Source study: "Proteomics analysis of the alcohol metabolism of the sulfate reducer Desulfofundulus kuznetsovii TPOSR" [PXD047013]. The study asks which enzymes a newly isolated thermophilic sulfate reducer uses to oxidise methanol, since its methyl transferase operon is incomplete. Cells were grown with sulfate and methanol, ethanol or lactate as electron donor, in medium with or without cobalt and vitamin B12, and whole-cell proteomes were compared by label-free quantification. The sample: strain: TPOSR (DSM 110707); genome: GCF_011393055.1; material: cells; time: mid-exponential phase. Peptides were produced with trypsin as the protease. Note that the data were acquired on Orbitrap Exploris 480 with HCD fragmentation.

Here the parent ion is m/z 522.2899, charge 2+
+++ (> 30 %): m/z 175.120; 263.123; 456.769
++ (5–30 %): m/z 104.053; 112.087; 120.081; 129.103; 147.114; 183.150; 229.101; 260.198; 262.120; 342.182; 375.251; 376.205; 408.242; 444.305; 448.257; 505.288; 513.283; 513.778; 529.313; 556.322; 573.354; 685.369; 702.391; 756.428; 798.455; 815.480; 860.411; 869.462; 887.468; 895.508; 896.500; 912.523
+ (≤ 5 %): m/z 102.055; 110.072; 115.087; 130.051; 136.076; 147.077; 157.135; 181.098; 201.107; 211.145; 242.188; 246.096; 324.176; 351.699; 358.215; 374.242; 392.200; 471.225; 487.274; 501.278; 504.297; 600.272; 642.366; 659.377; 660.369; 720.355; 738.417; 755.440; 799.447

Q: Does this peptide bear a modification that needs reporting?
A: No reportable modification.

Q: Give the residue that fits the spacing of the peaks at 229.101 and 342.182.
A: The gap amounts to 113.081; the matching residue is leucine or isoleucine (L/I) at residue mass 113.084.

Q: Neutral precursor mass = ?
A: Multiplying (m/z − 1.00728) by 2 gives a neutral mass of 1042.565 Da.

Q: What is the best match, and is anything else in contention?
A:
* MPLEEIRR (prob. 0.99)

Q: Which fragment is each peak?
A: {"Imm-E": 102.055, "Imm-M": 104.053, "Imm-R-NH3": 112.087, "y1": 175.120, "internal-PL-CO": 183.150, "a2": 201.107, "internal-PL": 211.145, "b2": 229.101, "b3-H2O": 324.176, "b3": 342.182, "y5++": 351.699, "y6++": 408.242, "y3": 444.305, "y7-NH3++": 448.257, "y7++": 456.769, "b4": 471.225, "precursor-H2O++": 513.283, "precursor-NH3++": 513.778, "y4-NH3": 556.322, "y4": 573.354, "b5": 600.272, "y5-NH3": 685.369, "y5": 702.391, "internal-PLEEIR": 738.417, "y6-NH3": 798.455, "y6": 815.480, "b7": 869.462, "y7-NH3": 895.508, "y7": 912.523}